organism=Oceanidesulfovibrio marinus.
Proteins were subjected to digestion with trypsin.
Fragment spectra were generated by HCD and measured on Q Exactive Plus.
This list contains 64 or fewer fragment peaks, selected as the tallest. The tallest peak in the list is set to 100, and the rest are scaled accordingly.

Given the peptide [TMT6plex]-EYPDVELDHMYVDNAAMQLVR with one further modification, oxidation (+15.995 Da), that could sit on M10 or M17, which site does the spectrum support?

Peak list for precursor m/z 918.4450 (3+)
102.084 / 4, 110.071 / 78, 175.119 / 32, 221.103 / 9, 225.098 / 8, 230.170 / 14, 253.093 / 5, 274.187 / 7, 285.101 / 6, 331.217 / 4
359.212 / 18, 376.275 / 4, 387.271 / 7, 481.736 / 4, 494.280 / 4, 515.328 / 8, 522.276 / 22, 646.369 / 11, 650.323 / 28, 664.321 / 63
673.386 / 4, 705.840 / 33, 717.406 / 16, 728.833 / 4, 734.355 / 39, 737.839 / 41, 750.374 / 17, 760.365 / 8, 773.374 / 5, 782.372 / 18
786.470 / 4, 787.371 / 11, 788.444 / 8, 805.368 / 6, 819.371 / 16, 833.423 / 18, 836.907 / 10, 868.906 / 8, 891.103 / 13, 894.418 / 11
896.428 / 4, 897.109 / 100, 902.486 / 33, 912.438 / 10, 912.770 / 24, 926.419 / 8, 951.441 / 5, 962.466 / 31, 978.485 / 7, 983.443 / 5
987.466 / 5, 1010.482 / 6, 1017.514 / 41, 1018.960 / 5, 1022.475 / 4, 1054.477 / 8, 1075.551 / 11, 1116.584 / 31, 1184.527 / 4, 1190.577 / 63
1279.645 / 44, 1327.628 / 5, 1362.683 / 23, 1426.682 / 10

The site is M10, and the peptide is written [TMT6plex]-EYPDVELDHM[Oxidation]YVDNAAMQLVR. The ion evidence from b10 2+ at 737.839, y9 at 1017.514 and y11 at 1279.645 matches a modified M10 and not a modification on M17.

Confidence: 99%
Fragment annotation:
mz,ion
110.071,imm(H)
175.119,y1
225.098,internal-DH-CO
230.170,cleaved tag
253.093,internal-DH
274.187,y2
285.101,internal-HM[Oxidation]
331.217,a1
359.212,b1
387.271,y3
494.280,a2
515.328,y4
522.276,b2
646.369,y5
664.321,b9 2+
717.406,y6
728.833,b10-H2O 2+
734.355,b4
737.839,b10 2+
750.374,y13-CH4SO 2+
773.374,y13-H2O 2+
782.372,y13 2+
788.444,y7
819.371,b11 2+
833.423,b5
868.906,b12 2+
896.428,y15 2+
897.109,prec-CH4SO 3+
902.486,y8
912.438,prec-H2O 3+
912.770,prec-NH3 3+
926.419,b13 2+
962.466,b6
978.485,y17-CH4SO 2+
983.443,b14 2+
1010.482,y17 2+
1017.514,y9
1018.960,b15 2+
1054.477,b16 2+
1075.551,b7
1116.584,y10
1190.577,b8
1279.645,y11
1327.628,b9
1362.683,y12-CH4SO
1426.682,y12